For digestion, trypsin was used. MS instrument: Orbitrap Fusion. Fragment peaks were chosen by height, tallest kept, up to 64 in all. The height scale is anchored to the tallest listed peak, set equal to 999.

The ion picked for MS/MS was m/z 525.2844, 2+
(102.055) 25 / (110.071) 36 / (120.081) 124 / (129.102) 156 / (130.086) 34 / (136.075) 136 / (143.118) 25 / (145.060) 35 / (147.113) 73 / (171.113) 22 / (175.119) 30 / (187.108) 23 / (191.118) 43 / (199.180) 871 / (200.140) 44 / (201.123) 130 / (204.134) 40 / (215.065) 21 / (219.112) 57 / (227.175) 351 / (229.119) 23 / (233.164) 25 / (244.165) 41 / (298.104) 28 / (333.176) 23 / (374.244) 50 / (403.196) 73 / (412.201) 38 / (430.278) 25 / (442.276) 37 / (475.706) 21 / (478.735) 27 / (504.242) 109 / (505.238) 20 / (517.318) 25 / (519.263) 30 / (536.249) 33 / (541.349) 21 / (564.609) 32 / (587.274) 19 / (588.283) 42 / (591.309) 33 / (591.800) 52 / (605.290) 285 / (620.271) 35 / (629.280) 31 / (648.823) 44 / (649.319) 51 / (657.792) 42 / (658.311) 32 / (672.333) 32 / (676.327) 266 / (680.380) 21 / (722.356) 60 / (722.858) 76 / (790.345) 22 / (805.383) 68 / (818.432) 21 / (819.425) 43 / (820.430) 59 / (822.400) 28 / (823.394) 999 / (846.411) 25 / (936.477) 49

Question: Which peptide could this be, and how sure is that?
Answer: IIFATGNEGK
How sure: confident, 99%

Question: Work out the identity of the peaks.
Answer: 102.055 immonium E, 120.081 immonium F, 129.102 y1-H2O, 130.086 y1-NH3, 147.113 y1, 187.108 y2-NH3, 191.118 internal FA-CO, 199.180 a2, 204.134 y2, 219.112 internal FA, 227.175 b2, 333.176 y3, 374.244 b3, 403.196 y8-H2O++, 412.201 y8++, 504.242 y5, 587.274 y6-H2O, 605.290 y6, 658.311 y7-H2O, 676.327 y7, 805.383 y8-H2O, 823.394 y8, 936.477 y9

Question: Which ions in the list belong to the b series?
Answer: b2 and b3.